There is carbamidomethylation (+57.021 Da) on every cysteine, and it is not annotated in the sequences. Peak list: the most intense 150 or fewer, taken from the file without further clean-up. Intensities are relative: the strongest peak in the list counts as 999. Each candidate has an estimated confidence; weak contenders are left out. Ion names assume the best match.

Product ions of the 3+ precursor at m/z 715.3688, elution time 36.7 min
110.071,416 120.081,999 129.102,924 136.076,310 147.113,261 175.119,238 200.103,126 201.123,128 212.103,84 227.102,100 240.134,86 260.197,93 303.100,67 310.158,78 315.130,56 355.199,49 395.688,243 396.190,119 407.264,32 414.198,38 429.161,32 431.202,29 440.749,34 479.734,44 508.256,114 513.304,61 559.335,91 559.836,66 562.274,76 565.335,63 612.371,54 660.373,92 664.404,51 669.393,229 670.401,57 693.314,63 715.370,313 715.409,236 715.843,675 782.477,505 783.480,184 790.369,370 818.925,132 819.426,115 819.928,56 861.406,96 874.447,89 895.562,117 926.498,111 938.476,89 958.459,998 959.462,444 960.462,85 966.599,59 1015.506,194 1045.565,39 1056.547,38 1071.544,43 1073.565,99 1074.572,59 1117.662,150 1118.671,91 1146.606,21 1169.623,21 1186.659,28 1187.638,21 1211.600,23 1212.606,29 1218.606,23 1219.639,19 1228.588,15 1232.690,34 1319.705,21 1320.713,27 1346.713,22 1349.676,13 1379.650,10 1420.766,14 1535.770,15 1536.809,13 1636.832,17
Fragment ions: 175.119 is y(1) +R, 562.274 is y(5), 693.314 is y(6) +M, 790.369 is y(7) +P, 395.688 is y(7) 2+, 861.406 is y(8) +A, 431.202 is y(8) 2+, 958.459 is y(9) +P, 479.734 is y(9) 2+, 1071.544 is y(10) +I, 1218.606 is y(11) +F, 315.130 is b(3) +QDA, 414.198 is b(4) +V, 926.498 is b(9), 1073.565 is b(10) +F, 1169.623 is b(11)-NH3, 1636.832 is b(16)-NH3, 818.925 is b(16)-NH3 2+, 1045.565 is a(10), 715.370 is p 3+, 200.103 is internal AQ, 120.081 is F immonium, 396.190 is y(7) 2+ 13C, 819.426 is b(16)-NH3 2+ 13C, 819.928 is b(16)-NH3 2+ 13C2, 959.462 is y(9) 13C, 960.462 is y(9) 13C2, 1074.572 is b(10) 13C
Best match: QDAVKDLGVFIPAPMAQGMR
Match probability: 0.98
Next best: n/a
Molecular formula: C94H154N26O27S2 | Calculated monoisotopic mass: 2143.0918 Da | Protein match: Eukaryotic translation initiation factor 4 gamma 2 (EIF4G2, P78344) | Protein positions: 328-347 | Species: Homo sapiens | Measured neutral mass: 2143.085 Da | Stretches of unproven order: Q1-A3, K5-V9, A16-M19

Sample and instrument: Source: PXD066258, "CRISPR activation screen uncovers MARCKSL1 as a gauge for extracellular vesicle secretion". The sample was obtained from Homo sapiens. Peptides were produced with trypsin as the protease. Fragmentation method: HCD.